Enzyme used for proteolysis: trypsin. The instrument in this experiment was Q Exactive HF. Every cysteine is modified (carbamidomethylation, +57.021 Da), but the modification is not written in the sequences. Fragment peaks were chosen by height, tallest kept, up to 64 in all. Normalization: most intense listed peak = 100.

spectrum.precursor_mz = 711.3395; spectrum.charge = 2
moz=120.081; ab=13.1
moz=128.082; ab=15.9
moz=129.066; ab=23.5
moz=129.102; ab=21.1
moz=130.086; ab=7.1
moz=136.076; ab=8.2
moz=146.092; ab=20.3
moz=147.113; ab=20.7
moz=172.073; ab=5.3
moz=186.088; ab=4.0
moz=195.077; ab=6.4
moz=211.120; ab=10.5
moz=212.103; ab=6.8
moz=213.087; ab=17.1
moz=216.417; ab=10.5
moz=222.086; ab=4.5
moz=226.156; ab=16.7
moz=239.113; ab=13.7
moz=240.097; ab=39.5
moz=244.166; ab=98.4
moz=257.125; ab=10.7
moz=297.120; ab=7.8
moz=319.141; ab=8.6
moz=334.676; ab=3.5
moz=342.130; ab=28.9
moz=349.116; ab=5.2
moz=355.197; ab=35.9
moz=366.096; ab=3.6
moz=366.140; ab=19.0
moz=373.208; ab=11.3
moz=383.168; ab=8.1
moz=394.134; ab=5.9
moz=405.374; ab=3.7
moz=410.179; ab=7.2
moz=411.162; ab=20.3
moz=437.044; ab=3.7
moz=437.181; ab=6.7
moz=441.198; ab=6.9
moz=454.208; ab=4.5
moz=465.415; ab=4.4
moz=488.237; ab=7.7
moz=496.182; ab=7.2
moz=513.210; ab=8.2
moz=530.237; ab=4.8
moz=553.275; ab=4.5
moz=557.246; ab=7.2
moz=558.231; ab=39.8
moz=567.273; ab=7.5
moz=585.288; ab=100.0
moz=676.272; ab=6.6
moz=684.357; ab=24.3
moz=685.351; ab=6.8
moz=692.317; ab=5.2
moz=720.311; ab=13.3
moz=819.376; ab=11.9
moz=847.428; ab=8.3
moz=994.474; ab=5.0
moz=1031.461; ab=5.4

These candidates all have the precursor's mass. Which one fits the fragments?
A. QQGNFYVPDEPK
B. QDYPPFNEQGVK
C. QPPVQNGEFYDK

A. Totals of matched b and y ions: 8 for A, 1 for B and 1 for C.

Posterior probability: 0.99
Fragment assignments:
120.081 → imm(F)
129.102 → y1-H2O
130.086 → y1-NH3
136.076 → imm(Y)
147.113 → y1
172.073 → internal-GN
186.088 → internal-QG
213.087 → internal-PD
226.156 → y2-H2O
239.113 → b2-H2O
240.097 → b2-NH3
244.166 → y2
257.125 → b2
297.120 → b3-NH3
319.141 → internal-GNF
342.130 → internal-PDE
355.197 → y3-H2O
373.208 → y3
410.179 → b4-H2O
411.162 → b4-NH3
441.198 → internal-VPDE
488.237 → y4
557.246 → b5-H2O
558.231 → b5-NH3
567.273 → y5-H2O
585.288 → y5
684.357 → y6
720.311 → b6-H2O
819.376 → b7-H2O
847.428 → y7
1031.461 → b9-H2O